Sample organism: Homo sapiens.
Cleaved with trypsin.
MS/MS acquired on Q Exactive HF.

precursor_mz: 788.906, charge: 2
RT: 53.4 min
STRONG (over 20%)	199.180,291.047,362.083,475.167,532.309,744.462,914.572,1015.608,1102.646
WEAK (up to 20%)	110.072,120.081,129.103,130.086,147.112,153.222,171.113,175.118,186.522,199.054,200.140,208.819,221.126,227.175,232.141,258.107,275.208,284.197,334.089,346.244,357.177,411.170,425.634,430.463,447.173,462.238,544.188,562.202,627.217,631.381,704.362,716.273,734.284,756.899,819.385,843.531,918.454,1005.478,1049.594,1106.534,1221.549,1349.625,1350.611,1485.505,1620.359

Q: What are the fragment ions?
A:
m/z 147.112: y1 +K
m/z 275.208: y2 +K
m/z 346.244: y3 +A
m/z 532.309: y5 +GE
m/z 631.381: y6 +V
m/z 744.462: y7 +L
m/z 843.531: y8 +V
m/z 914.572: y9 +A
m/z 1015.608: y10 +T
m/z 1102.646: y11 +S
m/z 291.047: b2 +C(pyrocam)M(ox)
m/z 362.083: b3 +A
m/z 475.167: b4 +L
m/z 562.202: b5 +S
m/z 734.284: b7 +TA
m/z 129.103: y1-H2O
m/z 130.086: y1-NH3
m/z 411.170: b4-CH4SO
m/z 544.188: b5-H2O
m/z 716.273: b7-H2O
m/z 334.089: a3
m/z 447.173: a4
m/z 171.113: int. AV
m/z 200.140: int. AK
m/z 258.107: int. GEA
m/z 284.197: int. AVL
m/z 357.177: int. VGEA

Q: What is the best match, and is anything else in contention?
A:
  C(pyrocam)M(ox)ALSTAVLVGEAKK: 90%

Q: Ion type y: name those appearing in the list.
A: y1, y2, y3, y5, y6, y7, y8, y9, y10 and y11.

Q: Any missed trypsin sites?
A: Count: 1. Location: after K14.

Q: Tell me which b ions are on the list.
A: b2, b3, b4, b5 and b7.